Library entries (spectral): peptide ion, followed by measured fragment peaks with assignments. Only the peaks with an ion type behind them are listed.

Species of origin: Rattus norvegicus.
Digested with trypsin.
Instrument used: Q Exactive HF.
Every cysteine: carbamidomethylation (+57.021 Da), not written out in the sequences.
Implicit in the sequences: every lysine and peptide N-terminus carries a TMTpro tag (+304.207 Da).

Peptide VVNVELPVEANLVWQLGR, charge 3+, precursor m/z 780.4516
159.09	19	W immonium
169.13	221	internal PV-CO
175.12	47	y1
197.13	136	internal PV
211.14	15	internal LP
214.12	22	internal VN
229.12	37	internal VE
232.14	79	y2
297.12	23	internal EAN-H2O
299.17	18	internal ANL
305.21	17	tag ion
315.13	20	internal EAN
315.15	26	internal WQ
326.17	157	internal PVE
345.22	57	y3
376.29	47	a1
397.21	69	internal PVEA
404.28	197	b1
428.21	14	internal EANL
456.26	15	y4-NH3
473.28	83	y4
503.35	171	b2
511.25	60	internal PVEAN
617.39	592	b3
624.33	63	internal PVEANL
642.34	19	y5-NH3
659.36	321	y5
688.47	53	a4
716.46	415	b4
758.43	303	y6
817.51	59	a5
828.48	20	b5-NH3
845.50	999	b5
871.51	125	y7
930.59	51	a6
940.58	14	b6-H2O
941.57	18	b6-NH3
958.59	620	b6
968.53	22	y17^2
985.56	233	y8
1039.57	21	y9-NH3
1055.64	14	b7
1056.59	289	y9
1154.71	33	b8
1167.63	19	y10-H2O
1168.61	46	y10-NH3
1185.64	364	y10
1267.68	18	y11-NH3
1284.71	143	y11
1364.73	80	y12-NH3
1381.76	758	y12
1494.84	48	y13
1581.92	62	b12
Chance of being right: 0.99

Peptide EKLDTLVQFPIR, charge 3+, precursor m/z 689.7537
120.08	464	F immonium
175.12	403	y1
305.21	439	tag ion
368.23	202	y3-NH3
385.26	170	y3
434.26	132	b1
532.32	117	y4
660.38	153	y5
661.42	159	internal KLD
759.45	167	y6
872.54	138	y7
973.58	999	y8
1088.61	223	y9
1094.67	334	b4
1195.72	213	b5
1201.70	205	y10
1308.80	389	b6
1407.87	327	b7
1535.93	376	b8
1634.00	187	y11
Chance of being right: 0.99

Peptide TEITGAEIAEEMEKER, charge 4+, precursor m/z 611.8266
175.12	95	y1
305.21	105	tag ion
406.26	174	b1
535.30	787	b2
620.39	87	a3
648.39	419	b3
731.43	194	b4-H2O
749.44	198	b4
788.45	218	b5-H2O
806.46	286	b5
877.50	139	b6
996.55	106	y5
1006.54	239	b7
1125.59	166	y6
1254.63	338	y7
1325.67	999	y8
1438.75	541	y9
1549.79	93	y10-H2O
1567.80	364	y10
1638.83	122	y11
1695.85	323	y12
1796.90	130	y13
Chance of being right: 0.99

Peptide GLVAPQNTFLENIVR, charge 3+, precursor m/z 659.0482
120.08	223	F immonium
175.12	146	y1
198.12	63	internal PQ-CO
216.10	37	internal NT
226.12	230	internal PQ
305.21	45	tag ion
340.16	101	internal PQN
357.18	34	internal LEN
362.24	101	b1
441.21	26	internal PQNT
447.32	90	a2
475.32	431	b2
501.31	133	y4
546.39	92	a3
574.39	715	b3
617.43	51	a4
630.36	202	y5
645.43	999	b4
743.44	369	y6
870.54	75	b6
890.51	418	y7
973.55	27	y8-H2O
991.56	224	y8
1067.62	31	b8-H2O
1087.59	70	y9-H2O
1088.58	135	y9-NH3
1105.60	422	y9
1216.63	141	y10-NH3
1233.66	107	y10
1313.69	125	y11-NH3
1330.71	115	y11
Chance of being right: 0.99